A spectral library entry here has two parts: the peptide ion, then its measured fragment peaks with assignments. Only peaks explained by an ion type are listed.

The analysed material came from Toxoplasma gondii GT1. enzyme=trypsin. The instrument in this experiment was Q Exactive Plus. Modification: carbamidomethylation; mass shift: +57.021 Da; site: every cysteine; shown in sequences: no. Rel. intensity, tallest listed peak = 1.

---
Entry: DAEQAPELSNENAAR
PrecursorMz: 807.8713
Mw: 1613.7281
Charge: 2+
productMz: [1100.530,515.209,1171.568,550.771,761.349,258.107,316.113,240.096,187.071,874.439,444.174,159.076,1003.479,1083.509,227.102,200.102,498.188,426.159,298.102,201.087,175.119,311.137,329.145,431.236,246.154,497.202,586.291,172.107]
y: [1.00,0.17,0.17,0.14,0.13,0.13,0.13,0.11,0.10,0.10,0.08,0.07,0.03,0.03,0.03,0.03,0.03,0.03,0.02,0.02,0.02,0.02,0.02,0.02,0.02,0.02,0.02,0.02]
ion: ["y10","b5","y11","y10++","y7","internal-EQ","b3","internal-EQ-H2O","b2","y8","b4","a2","y9","y10-NH3","internal-PE","internal-QA","b5-NH3","b4-H2O","b3-H2O","internal-AE","y1","internal-AEQ-H2O","internal-AEQ","y4","y2","b5-H2O","y11++","internal-QA-CO"]
Estimated confidence: confident

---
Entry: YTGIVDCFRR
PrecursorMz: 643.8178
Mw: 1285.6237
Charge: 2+
productMz: [136.076,175.119,304.128,237.122,562.288,835.395,511.763,638.317,634.810,736.312,265.118,1005.484,112.087,322.140,621.292,171.113,143.118]
y: [1.00,1.00,0.50,0.48,0.44,0.38,0.37,0.34,0.32,0.31,0.31,0.27,0.24,0.24,0.21,0.12,0.12]
ion: ["imm. Y","y1","b3-H2O","a2","y9++","y6-NH3","y8++","y4","parent-H2O++","y5-NH3","b2","y8-NH3","imm. R-NH3","b3","y4-NH3","internal-GI","internal-GI-CO"]
Estimated confidence: confident

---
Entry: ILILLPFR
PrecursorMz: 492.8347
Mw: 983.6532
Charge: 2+
productMz: [86.097,199.180,227.175,758.485,120.081,645.404,419.238,70.066,532.325,175.119,340.261]
y: [1.00,0.39,0.36,0.26,0.25,0.25,0.18,0.16,0.06,0.05,0.05]
ion: ["imm. L/I","a2","b2","y6","imm. F","y5","y3","imm. P","y4","y1","b3"]
Estimated confidence: confident

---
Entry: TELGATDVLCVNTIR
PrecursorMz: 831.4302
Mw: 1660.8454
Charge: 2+
productMz: [231.097,875.474,1190.619,762.390,1318.677,1089.570,203.102,974.544,503.292,175.119,1261.658,1431.762,602.361,171.112,344.181,454.229,326.171,389.250,242.149,230.113,401.203,212.103,1301.652,213.086,769.377,288.202,270.108,688.315,288.117]
y: [1.00,0.72,0.67,0.58,0.56,0.53,0.45,0.39,0.26,0.23,0.19,0.19,0.18,0.12,0.12,0.10,0.09,0.09,0.08,0.08,0.08,0.07,0.07,0.06,0.06,0.04,0.04,0.04,0.04]
ion: ["b2","y7","y10","y6","y12","y9","a2","y8","y4","y1","y11","y13","y5","internal-LG","b3","b5-H2O","b3-H2O","y3","internal-LGA","internal-GAT","b4","internal-GAT-H2O","y12-NH3","b2-H2O","b8-H2O","y2","internal-ATD-H2O","b7","internal-ATD"]
Estimated confidence: confident